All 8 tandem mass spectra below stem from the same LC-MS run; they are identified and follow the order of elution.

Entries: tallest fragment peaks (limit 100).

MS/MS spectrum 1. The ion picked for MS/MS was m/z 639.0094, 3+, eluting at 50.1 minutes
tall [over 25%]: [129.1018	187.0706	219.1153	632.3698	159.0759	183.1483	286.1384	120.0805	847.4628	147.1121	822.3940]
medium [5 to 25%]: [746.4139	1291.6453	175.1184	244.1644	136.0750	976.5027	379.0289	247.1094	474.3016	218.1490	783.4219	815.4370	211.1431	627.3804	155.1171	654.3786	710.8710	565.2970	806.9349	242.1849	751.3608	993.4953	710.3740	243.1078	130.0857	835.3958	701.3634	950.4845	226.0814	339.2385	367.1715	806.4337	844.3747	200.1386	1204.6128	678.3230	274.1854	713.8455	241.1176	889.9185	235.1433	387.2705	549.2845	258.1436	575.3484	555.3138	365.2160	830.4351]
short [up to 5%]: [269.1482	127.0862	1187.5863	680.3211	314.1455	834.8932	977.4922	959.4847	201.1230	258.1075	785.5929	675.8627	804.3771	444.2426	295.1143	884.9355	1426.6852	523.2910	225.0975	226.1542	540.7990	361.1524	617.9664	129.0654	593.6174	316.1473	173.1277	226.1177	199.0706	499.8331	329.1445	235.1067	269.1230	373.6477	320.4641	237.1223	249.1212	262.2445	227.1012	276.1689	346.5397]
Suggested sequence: DAVPIKSEVETNGTSIVR, firm
Mass error: +0.3 ppm
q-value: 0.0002
Protein: Tricalbin-2 (TCB2, P48231)
Organism: Saccharomyces cerevisiae
Explained peaks:
- 159.0759: a2
- 175.1184: y1
- 187.0706: b2
- 258.1436: a3
- 274.1854: y2
- 286.1384: b3
- 316.1473: internal SEV
- 339.2385: internal PIK
- 387.2705: y3
- 444.2426: internal KSEV
- 474.3016: y4
- 555.3138: internal PIKSE
- 575.3484: y5
- 632.3698: y6
- 654.3786: internal PIKSEV
- 701.3634: y13-H2O^2
- 710.3740: y13^2
- 710.8710: y13^2+i
- 746.4139: y7
- 806.4337: y15-H2O^2
- 806.9349: y15-NH3^2
- 815.4370: y15^2
- 830.4351: y8-NH3
- 847.4628: y8
- 959.4847: y9-NH3
- 976.5027: y9
- 1187.5863: y11-NH3
- 1204.6128: y11
- 1291.6453: y12

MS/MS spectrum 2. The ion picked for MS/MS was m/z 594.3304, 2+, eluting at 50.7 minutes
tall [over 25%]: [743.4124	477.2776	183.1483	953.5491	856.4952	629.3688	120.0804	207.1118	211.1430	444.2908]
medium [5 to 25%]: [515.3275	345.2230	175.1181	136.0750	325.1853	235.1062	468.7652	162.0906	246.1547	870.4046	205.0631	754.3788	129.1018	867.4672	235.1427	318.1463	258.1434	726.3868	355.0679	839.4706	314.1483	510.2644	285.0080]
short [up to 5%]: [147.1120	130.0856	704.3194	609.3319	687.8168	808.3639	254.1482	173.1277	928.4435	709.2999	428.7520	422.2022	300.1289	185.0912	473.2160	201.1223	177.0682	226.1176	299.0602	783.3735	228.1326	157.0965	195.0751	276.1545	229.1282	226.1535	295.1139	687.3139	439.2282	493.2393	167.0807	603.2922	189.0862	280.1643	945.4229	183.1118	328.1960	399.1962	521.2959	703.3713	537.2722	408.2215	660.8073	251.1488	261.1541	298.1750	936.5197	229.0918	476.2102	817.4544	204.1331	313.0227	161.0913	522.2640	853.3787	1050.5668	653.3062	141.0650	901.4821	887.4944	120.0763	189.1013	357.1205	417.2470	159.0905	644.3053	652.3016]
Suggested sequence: FSPLNNAVVAR, firm
Mass error: +0.3 ppm
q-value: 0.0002
Protein: Palmitoyltransferase AKR1 (AKR1, P39010)
Organism: Saccharomyces cerevisiae
Explained peaks:
- 120.0804: immonium F
- 157.0965: internal SP-CO
- 167.0807: internal SP-H2O
- 175.1181: y1
- 183.1483: internal PL-CO
- 185.0912: internal SP
- 207.1118: a2
- 211.1430: internal PL
- 228.1326: internal LN
- 229.0918: internal NN
- 229.1282: y2-NH3
- 235.1062: b2
- 246.1547: y2
- 280.1643: internal SPL-H2O
- 298.1750: internal SPL
- 300.1289: internal NNA
- 314.1483: b3-H2O
- 325.1853: internal PLN
- 328.1960: y3-NH3
- 345.2230: y3
- 399.1962: internal NNAV
- 428.7520: y8^2
- 439.2282: internal PLNN
- 444.2908: y4
- 468.7652: y9-NH3^2
- 477.2776: y9^2
- 510.2644: internal PLNNA
- 515.3275: y5
- 609.3319: internal PLNNAV
- 629.3688: y6
- 726.3868: y7-NH3
- 743.4124: y7
- 839.4706: y8-NH3
- 856.4952: y8
- 936.5197: y9-NH3
- 953.5491: y9

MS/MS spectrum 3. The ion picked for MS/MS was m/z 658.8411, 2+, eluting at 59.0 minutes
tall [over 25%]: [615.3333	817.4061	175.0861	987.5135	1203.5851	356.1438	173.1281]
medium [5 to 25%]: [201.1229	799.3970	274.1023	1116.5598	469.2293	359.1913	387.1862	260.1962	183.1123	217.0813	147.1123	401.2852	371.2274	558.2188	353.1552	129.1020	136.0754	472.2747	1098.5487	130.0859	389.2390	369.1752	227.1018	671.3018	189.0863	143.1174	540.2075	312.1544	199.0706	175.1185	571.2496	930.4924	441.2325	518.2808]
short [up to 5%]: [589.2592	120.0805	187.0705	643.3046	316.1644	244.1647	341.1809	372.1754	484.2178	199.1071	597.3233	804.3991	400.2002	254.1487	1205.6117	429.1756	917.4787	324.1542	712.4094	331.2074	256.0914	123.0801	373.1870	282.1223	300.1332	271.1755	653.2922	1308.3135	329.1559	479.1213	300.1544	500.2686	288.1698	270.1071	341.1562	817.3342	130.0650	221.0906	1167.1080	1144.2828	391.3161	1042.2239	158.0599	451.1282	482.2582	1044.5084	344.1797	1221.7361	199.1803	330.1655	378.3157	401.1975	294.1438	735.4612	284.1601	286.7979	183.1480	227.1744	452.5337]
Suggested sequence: LSEGLNHLMFR, firm
Mass error: -2.3 ppm
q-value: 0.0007
Protein: Chromatin structure-remodeling complex subunit RSC4 (RSC4, Q02206)
Organism: Saccharomyces cerevisiae
Explained peaks:
- 120.0805: immonium F
- 173.1281: a2
- 175.1185: y1
- 183.1123: b2-H2O
- 201.1229: b2
- 256.0914: internal SEG-H2O
- 274.1023: internal SEG
- 300.1544: internal EGL
- 312.1544: b3-H2O
- 330.1655: b3
- 359.1913: a4
- 369.1752: b4-H2O
- 387.1862: b4
- 472.2747: a5
- 482.2582: b5-H2O
- 500.2686: b5
- 817.4061: y6
- 930.4924: y7
- 987.5135: y8
- 1098.5487: y9-H2O
- 1116.5598: y9
- 1203.5851: y10

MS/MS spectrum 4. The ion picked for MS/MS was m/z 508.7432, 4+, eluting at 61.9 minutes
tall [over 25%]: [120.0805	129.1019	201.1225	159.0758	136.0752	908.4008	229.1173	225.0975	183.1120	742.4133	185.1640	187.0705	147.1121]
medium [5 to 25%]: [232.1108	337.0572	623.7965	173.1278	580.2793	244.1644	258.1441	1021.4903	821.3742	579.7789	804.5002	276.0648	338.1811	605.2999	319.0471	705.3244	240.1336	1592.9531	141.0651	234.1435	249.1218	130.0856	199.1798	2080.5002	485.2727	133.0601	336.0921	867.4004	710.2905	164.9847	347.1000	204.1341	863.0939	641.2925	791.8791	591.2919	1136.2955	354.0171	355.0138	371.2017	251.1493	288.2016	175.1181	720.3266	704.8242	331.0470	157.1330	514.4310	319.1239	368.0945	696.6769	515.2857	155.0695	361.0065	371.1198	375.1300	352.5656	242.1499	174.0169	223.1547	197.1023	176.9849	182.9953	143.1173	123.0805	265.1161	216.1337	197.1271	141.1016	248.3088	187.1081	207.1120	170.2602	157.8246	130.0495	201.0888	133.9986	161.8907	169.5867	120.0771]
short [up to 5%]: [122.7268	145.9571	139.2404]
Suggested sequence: LDADC(cam)VISHLSTDSFHSK, firm
Mass error: +3.4 ppm
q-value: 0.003
Protein: Uncharacterized membrane protein YNL320W (YNL320W, P42840)
Organism: Saccharomyces cerevisiae
Explained peaks:
- 120.0805: immonium F
- 129.1019: y1-H2O
- 130.0856: y1-NH3
- 147.1121: y1
- 201.1225: a2
- 216.1337: y2-H2O
- 229.1173: b2
- 234.1435: y2
- 338.1811: internal ISH
- 347.1000: internal ADC(cam)
- 371.2017: y3
- 375.1300: internal DC(cam)V
- 579.7789: y10^2
- 580.2793: y10^2+i
- 605.2999: y5
- 705.3244: b13-H2O^2
- 720.3266: y6
- 821.3742: y7
- 908.4008: y8
- 1021.4903: y9

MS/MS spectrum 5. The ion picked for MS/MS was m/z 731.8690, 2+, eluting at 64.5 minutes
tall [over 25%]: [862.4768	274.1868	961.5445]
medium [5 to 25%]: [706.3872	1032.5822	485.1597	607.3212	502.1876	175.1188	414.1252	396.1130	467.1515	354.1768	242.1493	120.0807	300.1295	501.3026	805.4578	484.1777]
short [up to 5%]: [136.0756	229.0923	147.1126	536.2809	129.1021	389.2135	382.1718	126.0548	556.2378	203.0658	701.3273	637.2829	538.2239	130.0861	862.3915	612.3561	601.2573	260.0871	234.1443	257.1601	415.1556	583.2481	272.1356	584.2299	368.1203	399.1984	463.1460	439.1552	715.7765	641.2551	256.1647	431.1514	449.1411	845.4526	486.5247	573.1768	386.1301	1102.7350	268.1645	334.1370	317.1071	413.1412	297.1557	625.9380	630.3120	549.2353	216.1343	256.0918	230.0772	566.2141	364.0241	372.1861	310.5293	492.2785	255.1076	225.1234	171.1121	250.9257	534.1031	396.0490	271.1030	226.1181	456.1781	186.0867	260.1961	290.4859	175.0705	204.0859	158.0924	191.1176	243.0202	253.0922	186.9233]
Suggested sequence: SDGGNAVGVVAFDVR, firm
Mass error: +1.5 ppm
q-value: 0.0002
Protein: Putative zinc metalloproteinase YIL108W (YIL108W, P40483)
Organism: Saccharomyces cerevisiae
Explained peaks:
- 120.0807: immonium F
- 158.0924: y1-NH3
- 171.1121: internal AV
- 175.0705: a2
- 175.1188: y1
- 186.0867: internal NA
- 203.0658: b2
- 229.0923: internal GGN
- 230.0772: internal DGG
- 256.1647: internal VGV
- 257.1601: y2-NH3
- 260.0871: b3
- 274.1868: y2
- 300.1295: internal GGNA
- 317.1071: b4
- 334.1370: internal AFD
- 372.1861: y3-NH3
- 389.2135: y3
- 413.1412: b5-H2O
- 414.1252: b5-NH3
- 431.1514: b5
- 484.1777: b6-H2O
- 485.1597: b6-NH3
- 502.1876: b6
- 536.2809: y4
- 583.2481: b7-H2O
- 584.2299: b7-NH3
- 601.2573: b7
- 607.3212: y5
- 641.2551: b8-NH3
- 706.3872: y6
- 805.4578: y7
- 845.4526: y8-NH3
- 862.4768: y8
- 961.5445: y9
- 1032.5822: y10

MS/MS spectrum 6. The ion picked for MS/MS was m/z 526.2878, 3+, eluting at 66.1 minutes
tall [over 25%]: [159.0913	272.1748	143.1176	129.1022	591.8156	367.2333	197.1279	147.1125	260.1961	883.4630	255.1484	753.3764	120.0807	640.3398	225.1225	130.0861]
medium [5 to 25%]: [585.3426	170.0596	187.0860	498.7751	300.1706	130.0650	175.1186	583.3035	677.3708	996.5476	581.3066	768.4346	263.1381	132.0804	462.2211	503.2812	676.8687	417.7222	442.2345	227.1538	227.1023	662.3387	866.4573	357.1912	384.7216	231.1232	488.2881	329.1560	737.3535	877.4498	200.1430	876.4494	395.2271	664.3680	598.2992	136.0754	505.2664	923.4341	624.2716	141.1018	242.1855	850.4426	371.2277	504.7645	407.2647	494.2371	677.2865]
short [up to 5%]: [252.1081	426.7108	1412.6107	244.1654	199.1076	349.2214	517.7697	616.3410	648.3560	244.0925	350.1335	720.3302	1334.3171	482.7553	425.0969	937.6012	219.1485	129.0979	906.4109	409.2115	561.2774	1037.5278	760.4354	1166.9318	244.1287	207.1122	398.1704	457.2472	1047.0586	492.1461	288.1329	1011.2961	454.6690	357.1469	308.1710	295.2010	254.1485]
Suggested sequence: (pyro)-QLGIWIDKHNEIK, firm
Mass error: +0.4 ppm
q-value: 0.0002
Protein: Guanine-nucleotide exchange factor YEL1 (YEL1, P34225)
Organism: Saccharomyces cerevisiae
Explained peaks:
- 129.1022: y1-H2O
- 130.0861: y1-NH3
- 147.1125: y1
- 159.0913: immonium W
- 197.1279: a2
- 207.1122: b2-H2O
- 225.1225: b2
- 242.1855: y2-H2O
- 244.0925: internal NE
- 244.1287: internal DK
- 252.1081: internal HN
- 254.1485: a3
- 260.1961: y2
- 272.1748: internal IW-CO
- 300.1706: internal IW
- 357.1912: internal GIW
- 367.2333: a4
- 371.2277: y3-H2O
- 384.7216: y6^2
- 395.2271: b4
- 442.2345: y7^2
- 494.2371: internal HNEI
- 498.7751: y8^2
- 503.2812: y4
- 581.3066: b5
- 583.3035: y9-NH3^2
- 591.8156: y9^2
- 640.3398: y5
- 648.3560: y10^2
- 676.8687: y11^2
- 677.3708: b6-NH3
- 768.4346: y6
- 883.4630: y7
- 996.5476: y8

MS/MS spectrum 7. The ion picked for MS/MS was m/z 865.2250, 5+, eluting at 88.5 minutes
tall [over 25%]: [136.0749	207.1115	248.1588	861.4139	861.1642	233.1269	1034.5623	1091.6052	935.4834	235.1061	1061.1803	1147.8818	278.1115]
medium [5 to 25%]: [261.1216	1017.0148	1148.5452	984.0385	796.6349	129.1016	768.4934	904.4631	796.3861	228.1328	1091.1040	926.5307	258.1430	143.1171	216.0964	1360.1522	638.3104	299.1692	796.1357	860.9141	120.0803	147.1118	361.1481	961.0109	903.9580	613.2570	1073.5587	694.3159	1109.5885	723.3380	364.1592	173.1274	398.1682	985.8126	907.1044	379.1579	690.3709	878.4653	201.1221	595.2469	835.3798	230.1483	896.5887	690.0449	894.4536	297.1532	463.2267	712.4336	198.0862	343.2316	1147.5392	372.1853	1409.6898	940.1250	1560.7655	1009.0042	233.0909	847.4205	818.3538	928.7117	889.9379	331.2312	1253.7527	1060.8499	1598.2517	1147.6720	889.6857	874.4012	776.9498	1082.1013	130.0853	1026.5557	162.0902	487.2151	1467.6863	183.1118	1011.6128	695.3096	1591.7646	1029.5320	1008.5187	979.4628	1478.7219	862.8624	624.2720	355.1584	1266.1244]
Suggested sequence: SFYNTVGIPYPEHVGMSEEQHLLWETNRLPLSAYDTK, good
Mass error: +2.2 ppm
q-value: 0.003
Protein: Dolichyl-diphosphooligosaccharide--protein glycosyltransferase subunit 1 (OST1, P41543)
Organism: Saccharomyces cerevisiae
Explained peaks:
- 120.0803: immonium F
- 129.1016: y1-H2O
- 130.0853: y1-NH3
- 136.0749: immonium Y
- 147.1118: y1
- 207.1115: a2
- 230.1483: y2-H2O
- 235.1061: b2
- 248.1588: y2
- 258.1430: internal TVG
- 361.1481: internal YNT-H2O
- 364.1592: internal PEH
- 372.1853: internal NTVG
- 379.1579: internal YNT
- 398.1682: b3
- 463.2267: internal PEHV
- 487.2151: internal PYPE
- 595.2469: b5-H2O
- 613.2570: b5
- 624.2720: internal PYPEH
- 694.3159: b6-H2O
- 723.3380: internal PYPEHV
- 847.4205: y14^2
- 894.4536: y8
- 903.9580: y15^2
- 904.4631: y15^2+i
- 1060.8499: y27^3
- 1147.5392: y29^3
- 1147.8818: y29^3+i

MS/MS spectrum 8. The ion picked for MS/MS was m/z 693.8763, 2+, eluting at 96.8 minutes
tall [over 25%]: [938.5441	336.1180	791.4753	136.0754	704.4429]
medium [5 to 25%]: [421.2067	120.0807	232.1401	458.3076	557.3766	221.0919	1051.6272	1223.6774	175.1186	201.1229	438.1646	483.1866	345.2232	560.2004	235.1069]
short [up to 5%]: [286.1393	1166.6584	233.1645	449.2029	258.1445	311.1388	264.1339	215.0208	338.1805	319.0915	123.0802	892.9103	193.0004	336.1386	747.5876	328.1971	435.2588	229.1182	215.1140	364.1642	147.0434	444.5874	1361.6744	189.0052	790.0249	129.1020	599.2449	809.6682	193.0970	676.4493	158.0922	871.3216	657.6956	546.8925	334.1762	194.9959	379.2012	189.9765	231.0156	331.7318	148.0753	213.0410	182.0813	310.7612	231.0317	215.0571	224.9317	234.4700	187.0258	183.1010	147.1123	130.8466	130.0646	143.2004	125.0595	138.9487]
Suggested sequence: YGDIFSFVLLGR, firm
Mass error: +2.7 ppm
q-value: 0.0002
Protein: Lanosterol 14-alpha demethylase CYP51 (ERG11, P10614)
Organism: Saccharomyces cerevisiae
Explained peaks:
- 120.0807: immonium F
- 136.0754: immonium Y
- 158.0922: y1-NH3
- 175.1186: y1
- 193.0970: a2
- 201.1229: internal DI-CO
- 215.1140: y2-NH3
- 221.0919: b2
- 229.1182: internal DI
- 232.1401: y2
- 235.1069: internal FS
- 286.1393: internal GDI
- 328.1971: y3-NH3
- 334.1762: internal SFV
- 336.1180: b3
- 345.2232: y3
- 421.2067: a4
- 449.2029: b4
- 458.3076: y4
- 557.3766: y5
- 704.4429: y6
- 791.4753: y7
- 938.5441: y8
- 1051.6272: y9
- 1166.6584: y10
- 1223.6774: y11

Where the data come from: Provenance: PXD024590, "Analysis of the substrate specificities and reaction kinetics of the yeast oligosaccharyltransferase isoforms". The sample was prepared from Saccharomyces cerevisiae. Recorded for this sample: strain: BY4742 derivative; material: purified oligosaccharyltransferase complex; genotype: OST3 complex only (ost6 deletion, OST3 overexpression, OST4-1D4 tag); extract: tryptic peptides, EndoH deglycosylated. Digested with trypsin. How were the spectra acquired? On Q Exactive, using HCD.